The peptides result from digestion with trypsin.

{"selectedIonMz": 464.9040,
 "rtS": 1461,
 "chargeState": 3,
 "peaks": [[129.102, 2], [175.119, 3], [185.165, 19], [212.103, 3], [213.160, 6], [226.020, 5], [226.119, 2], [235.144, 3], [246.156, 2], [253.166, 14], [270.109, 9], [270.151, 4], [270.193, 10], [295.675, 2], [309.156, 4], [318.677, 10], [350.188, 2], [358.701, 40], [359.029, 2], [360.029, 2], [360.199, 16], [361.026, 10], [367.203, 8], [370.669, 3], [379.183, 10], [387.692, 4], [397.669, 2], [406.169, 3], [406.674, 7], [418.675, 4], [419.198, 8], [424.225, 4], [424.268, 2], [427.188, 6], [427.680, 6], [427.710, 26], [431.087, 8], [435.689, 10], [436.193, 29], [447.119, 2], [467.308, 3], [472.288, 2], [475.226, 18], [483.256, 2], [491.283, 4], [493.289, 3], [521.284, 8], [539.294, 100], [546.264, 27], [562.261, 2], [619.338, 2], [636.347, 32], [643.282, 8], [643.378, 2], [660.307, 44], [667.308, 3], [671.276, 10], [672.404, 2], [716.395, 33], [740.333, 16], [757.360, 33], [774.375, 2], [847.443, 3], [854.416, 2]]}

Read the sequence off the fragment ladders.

Precursor m/z 464.9040 at 3+ works out to 1391.690 Da neutral mass.

y-ion ladder, read starting at the C-terminus, from H2O plus a proton (19.018):
y1 175.119: +156.101 = R
y2 246.156: +71.037 = A
y3 360.199: +114.043 = N
y4 475.226: +115.027 = D
y5 546.264: +71.038 = A
y6 660.307: +114.043 = N
y7 757.360: +97.053 = P
y8 854.416: +97.056 = P
Subtract the last y ion from the whole peptide (MH+): 538.28 = a stretch of undetermined residues

b ions read from the N-terminal end; the starting point is a proton (1.007):
b2 270.193: +269.186 = a gap that could be L/I + R
b4 424.268: +154.075 = a gap that could be G + P
b5 539.294: +115.026 = D
b6 636.347: +97.053 = P
b8 847.443: +211.096 = a gap that could be N + P

What the steps support is [269.186][154.075]DPPNADNAR; they leave the rest open.

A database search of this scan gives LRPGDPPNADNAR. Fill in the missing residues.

Gap 269.186 -> LR (269.185)
Gap 154.075 -> PG (154.074)
Whole peptide: calculated 1391.691 Da, measured 1391.690.

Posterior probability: 0.99
Labelled peaks: 175.119: y1, 246.156: y2, 360.199: y3, 475.226: y4, 546.264: y5, 660.307: y6, 757.360: y7, 379.183: y7(2+), 854.416: y8, 427.710: y8(2+), 562.261: y11(2+), 270.193: b2, 424.268: b4, 539.294: b5, 270.151: b5(2+), 636.347: b6, 318.677: b6(2+), 367.203: b7(2+), 847.443: b8, 424.225: b8(2+), 643.282: y6-NH3, 740.333: y7-NH3, 370.669: y7-NH3(2+), 419.198: y8-NH3(2+), 253.166: b2-NH3, 521.284: b5-H2O, 212.103: internal PN, 270.109: internal PGD, 309.156: internal PPN